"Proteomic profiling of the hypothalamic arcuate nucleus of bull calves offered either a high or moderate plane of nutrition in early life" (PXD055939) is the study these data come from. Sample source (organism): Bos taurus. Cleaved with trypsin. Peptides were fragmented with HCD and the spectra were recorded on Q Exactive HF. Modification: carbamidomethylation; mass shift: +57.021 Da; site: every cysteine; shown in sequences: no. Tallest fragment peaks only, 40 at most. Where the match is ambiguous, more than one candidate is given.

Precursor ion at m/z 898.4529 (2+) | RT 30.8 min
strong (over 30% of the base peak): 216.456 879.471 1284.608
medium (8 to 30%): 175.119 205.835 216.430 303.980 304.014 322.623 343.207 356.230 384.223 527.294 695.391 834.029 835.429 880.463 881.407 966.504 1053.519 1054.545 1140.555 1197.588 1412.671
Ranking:
1. AAAGLQSGSSSPSPAPSPAR | 0.99
PTMs: none
Monoisotopic mass: 1794.8860 Da
Precursor mass error: +2.9 ppm
Matched intensity: 53%
Bonds covered: 11 of 19
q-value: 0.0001
Protein: Caskin-1 (CASKIN1, F1MB71)
Protein positions: 1299-1318
Species: Bos taurus
Observed mass: 1794.891 Da
Residues whose order the peaks leave open: A1-L5, P12-S13, P14-A15, P16-S17, P18-A19
Identified fragments: 175.119 y(1)+, 343.207 y(3)+, 356.230 a(5)+, 384.223 b(5)+, 527.294 y(5)+, 695.391 y(7)+, 879.471 y(9)+, 966.504 y(10)+, 1053.519 y(11)+, 1140.555 y(12)+, 1197.588 y(13)+, 1284.608 y(14)+, 1412.671 y(15)+